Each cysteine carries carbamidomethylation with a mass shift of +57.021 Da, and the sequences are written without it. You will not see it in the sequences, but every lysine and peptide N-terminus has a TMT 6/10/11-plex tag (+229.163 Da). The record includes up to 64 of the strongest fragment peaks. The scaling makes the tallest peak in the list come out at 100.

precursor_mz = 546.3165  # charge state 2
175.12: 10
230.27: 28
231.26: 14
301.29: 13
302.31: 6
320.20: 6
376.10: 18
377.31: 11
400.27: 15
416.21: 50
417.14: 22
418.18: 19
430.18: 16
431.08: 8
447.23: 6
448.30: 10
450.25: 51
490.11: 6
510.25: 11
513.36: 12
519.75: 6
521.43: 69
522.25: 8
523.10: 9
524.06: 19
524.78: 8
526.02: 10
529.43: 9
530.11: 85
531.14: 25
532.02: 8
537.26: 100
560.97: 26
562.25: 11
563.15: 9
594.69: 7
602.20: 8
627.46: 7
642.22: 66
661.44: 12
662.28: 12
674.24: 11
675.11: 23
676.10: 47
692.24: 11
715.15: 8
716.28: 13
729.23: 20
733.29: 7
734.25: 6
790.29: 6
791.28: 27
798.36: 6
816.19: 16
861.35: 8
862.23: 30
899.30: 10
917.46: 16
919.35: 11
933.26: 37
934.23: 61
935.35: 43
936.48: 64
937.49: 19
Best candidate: GLLESSTR
Chance of being right: 0.98
Not ruled out: nothing close
Mods: only the fixed ones
Error: -0.1 ppm
Explained intensity: 27%
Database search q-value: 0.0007
Species: Mus musculus
Order taken from the database: G1-L2
Fragment assignments: 537.26 prec-18^2 | 642.22 b4 | 450.25 y4 | 729.23 b5 | 917.46 b7 | 816.19 b6 | 400.27 b2 | 513.36 b3 | 674.24 y6-18 | 562.25 y5-17 | 692.24 y6 | 175.12 y1 | 899.30 b7-18 | 798.36 b6-18

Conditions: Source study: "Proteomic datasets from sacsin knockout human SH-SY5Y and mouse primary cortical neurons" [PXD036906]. Source organism: Mus musculus. Digested with trypsin. The technique used to fragment the peptides was CID. Fragment tolerance: 0.5 m/z.